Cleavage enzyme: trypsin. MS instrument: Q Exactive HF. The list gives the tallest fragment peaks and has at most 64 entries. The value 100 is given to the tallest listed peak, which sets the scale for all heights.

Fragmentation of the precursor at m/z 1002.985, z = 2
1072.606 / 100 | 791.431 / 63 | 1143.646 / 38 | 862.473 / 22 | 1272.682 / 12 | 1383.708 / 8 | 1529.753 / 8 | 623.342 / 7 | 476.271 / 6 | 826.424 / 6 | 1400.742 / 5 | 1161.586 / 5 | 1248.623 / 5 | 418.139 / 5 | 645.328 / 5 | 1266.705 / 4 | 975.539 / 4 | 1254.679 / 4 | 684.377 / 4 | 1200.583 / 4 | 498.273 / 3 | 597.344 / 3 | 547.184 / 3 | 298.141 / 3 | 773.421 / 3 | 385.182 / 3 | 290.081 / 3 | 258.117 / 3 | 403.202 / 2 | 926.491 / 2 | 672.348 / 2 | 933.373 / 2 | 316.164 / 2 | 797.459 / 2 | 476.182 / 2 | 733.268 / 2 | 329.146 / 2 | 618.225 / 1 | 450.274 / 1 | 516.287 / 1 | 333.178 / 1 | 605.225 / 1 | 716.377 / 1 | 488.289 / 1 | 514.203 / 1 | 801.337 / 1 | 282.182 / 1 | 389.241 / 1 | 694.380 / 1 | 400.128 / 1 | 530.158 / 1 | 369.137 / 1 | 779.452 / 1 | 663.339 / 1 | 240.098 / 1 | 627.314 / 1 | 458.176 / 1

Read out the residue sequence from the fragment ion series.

With m/z 1002.985 and charge 2+, the precursor has a neutral mass of 2003.955 Da.

The y ladder begins at 19.018 (water plus a proton) and is read from the C-terminus:
y? 389.241: +370.223 = unidentified residues
y? 476.271: +87.030 = S
y? 623.342: +147.071 = F
y? 694.380: +71.038 = A
y? 791.431: +97.051 = P
y? 862.473: +71.042 = A
y? 975.539: +113.066 = L/I
y? 1072.606: +97.067 = P
y? 1143.646: +71.040 = A
y? 1272.682: +129.036 = E
y? 1400.742: +128.060 = Q
MH+ minus the last y ion: 604.22 = unidentified residues

Beginning at a proton (1.007), read the b ions from the N-terminus:
b? 476.182: +475.175 = unidentified residues
b? 605.225: +129.043 = E
b? 933.373: +328.148 = unidentified residues

Partial sequence: <gap 475.175>EQEAPLAPAFS<gap 370.223>. Any L could be I.

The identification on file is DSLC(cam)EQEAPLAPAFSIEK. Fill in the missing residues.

475.175 = DSLC(cam) (calculated 475.174)
370.223 = IEK (calculated 370.222)
Calculated mass 2003.951 Da; observed 2003.955 Da.

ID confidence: near certain, 99%
What each peak is: y3+ (389.241), y4+ (476.271), y5+ (623.342), y6+ (694.380), y7+ (791.431), y8+ (862.473), y9+ (975.539), y9++ (488.289), y10+ (1072.606), y11+ (1143.646), y12+ (1272.682), y13+ (1400.742), b4+ (476.182), b5+ (605.225), b8+ (933.373), y7-H2O+ (773.421), y12-H2O+ (1254.679), y13-NH3+ (1383.708), b3-H2O+ (298.141), b4-H2O+ (458.176), internal-APL (282.182), internal-C(cam)E (290.081), internal-PAF (316.164), internal-QEA (329.146), internal-C(cam)EQ-H2O (400.128), internal-PAFS (403.202), internal-C(cam)EQ (418.139), internal-PLAPA (450.274), internal-C(cam)EQE (547.184), internal-PLAPAF (597.344), internal-PAFSIE (645.328)